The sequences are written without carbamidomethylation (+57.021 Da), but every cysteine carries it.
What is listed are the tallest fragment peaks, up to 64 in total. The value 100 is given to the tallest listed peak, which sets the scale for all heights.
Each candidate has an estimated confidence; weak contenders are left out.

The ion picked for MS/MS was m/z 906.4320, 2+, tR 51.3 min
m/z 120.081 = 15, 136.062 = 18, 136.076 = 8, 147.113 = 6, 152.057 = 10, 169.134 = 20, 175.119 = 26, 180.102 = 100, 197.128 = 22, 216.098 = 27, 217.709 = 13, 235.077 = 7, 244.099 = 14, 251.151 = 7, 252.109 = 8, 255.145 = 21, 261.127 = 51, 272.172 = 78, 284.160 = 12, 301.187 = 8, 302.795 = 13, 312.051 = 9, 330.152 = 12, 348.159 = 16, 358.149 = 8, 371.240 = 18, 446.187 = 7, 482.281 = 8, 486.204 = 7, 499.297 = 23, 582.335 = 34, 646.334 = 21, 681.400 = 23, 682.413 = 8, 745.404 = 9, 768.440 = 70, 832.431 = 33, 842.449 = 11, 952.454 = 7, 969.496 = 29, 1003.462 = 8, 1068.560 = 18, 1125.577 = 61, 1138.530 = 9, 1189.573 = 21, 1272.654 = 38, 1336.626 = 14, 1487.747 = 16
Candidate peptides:
1. LM[+15.9949]SQFGYHSVM[+15.9949]QVPR [99%]
Error: -0.0 ppm | Matched intensity: 70% | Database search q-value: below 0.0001 | Protein match: Large ribosomal subunit protein uL5 (rplE, B4F1J6) | Taxon: Proteus mirabilis | Measured neutral mass: 1810.849 Da | Residues whose order the peaks leave open: L1-M2, G6-Y7
Ions assigned:
120.08	imm. F
136.08	imm. Y
175.12	y1
197.13	b2-CH4SO
255.15	y2-NH3
261.13	b2
272.17	y2
284.16	b3-CH4SO
330.15	b3-H2O
348.16	b3
358.15	internal GYH
371.24	y3
499.30	y4
582.34	y5-CH4SO
646.33	y5
681.40	y6-CH4SO
745.40	y6
768.44	y7-CH4SO
832.43	y7
952.45	y8-NH3
969.50	y8
1003.46	b9-CH4SO
1068.56	y9-CH4SO
1125.58	y10-CH4SO
1189.57	y10
1272.65	y11-CH4SO
1336.63	y11
1487.75	y13-CH4SO

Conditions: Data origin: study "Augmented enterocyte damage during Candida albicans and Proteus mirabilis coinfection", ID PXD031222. The study covers Candida albicans and Proteus mirabilis HI4320. Sample conditions: strain: HI4320; medium: KBM cell culture medium; treatment: none (unconditioned medium); time: 5 h. Digestion protease: trypsin. Spectra from Q Exactive HF.